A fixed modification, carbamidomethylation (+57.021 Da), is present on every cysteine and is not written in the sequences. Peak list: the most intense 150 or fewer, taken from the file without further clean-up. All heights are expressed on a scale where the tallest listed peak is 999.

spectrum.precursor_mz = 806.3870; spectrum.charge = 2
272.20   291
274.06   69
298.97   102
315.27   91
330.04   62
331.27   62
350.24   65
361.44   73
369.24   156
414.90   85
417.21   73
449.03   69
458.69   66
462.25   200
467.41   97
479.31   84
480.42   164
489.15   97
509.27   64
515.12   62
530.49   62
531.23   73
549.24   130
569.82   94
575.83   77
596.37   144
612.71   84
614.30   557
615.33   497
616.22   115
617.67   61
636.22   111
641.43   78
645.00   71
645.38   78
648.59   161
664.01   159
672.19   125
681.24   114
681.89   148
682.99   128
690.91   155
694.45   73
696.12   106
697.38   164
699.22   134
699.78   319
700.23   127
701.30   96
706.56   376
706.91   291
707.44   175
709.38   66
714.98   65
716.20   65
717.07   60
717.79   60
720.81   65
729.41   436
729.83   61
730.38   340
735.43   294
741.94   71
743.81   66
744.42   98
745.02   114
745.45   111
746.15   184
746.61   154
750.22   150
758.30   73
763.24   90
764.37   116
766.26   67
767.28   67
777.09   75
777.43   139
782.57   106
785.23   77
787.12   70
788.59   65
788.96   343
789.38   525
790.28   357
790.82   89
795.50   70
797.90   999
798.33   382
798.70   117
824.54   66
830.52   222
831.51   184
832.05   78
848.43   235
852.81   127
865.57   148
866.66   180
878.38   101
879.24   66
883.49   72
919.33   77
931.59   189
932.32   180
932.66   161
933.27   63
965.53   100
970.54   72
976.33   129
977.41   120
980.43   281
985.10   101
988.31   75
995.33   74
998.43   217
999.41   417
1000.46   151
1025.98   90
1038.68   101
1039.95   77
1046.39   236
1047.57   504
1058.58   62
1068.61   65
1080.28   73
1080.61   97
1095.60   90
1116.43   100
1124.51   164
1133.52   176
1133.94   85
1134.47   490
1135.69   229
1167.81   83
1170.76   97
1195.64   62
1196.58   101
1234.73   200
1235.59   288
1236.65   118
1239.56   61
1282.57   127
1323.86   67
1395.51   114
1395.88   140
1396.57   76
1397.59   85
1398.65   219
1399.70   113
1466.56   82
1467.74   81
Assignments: 350.24 a(3)+, 479.31 b(4)+, 596.37 y(6)-H2O+, 614.30 y(6)+, 681.24 b(6)+, 699.78 y(13)++, 729.41 y(7)+, 764.37 b(7)-H2O+, 798.33 prec-NH3++, 830.52 y(8)+, 883.49 b(8)+, 931.59 y(9)+, 980.43 b(9)-H2O+, 998.43 b(9)+, 1046.39 y(10)+, 1095.60 b(10)+, 1133.52 y(11)+, 1234.73 y(12)+, 1397.59 y(13)+
Top hit: LTYTSDTTDPADIAK (confidence 0.99)
Elemental formula: C69H110N16O28; Precursor mass error: -5.0 ppm; Source protein: AAA+ ATPase domain-containing protein (AB1Y20_001654, A0AB34KE80); Observed mass: 1610.759 Da; Order taken from the database: L1-T2, A11-K15

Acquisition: The origin of the sample is Prymnesium parvum. Sample conditions: strain: 12B1; material: lyophilized cell pellet; extract: tryptic peptides (urea/SDS lysate). Digestion of the proteins employed trypsin. Acquired on Orbitrap Fusion with CID. The fragment scans are low resolution (about ±0.5 m/z).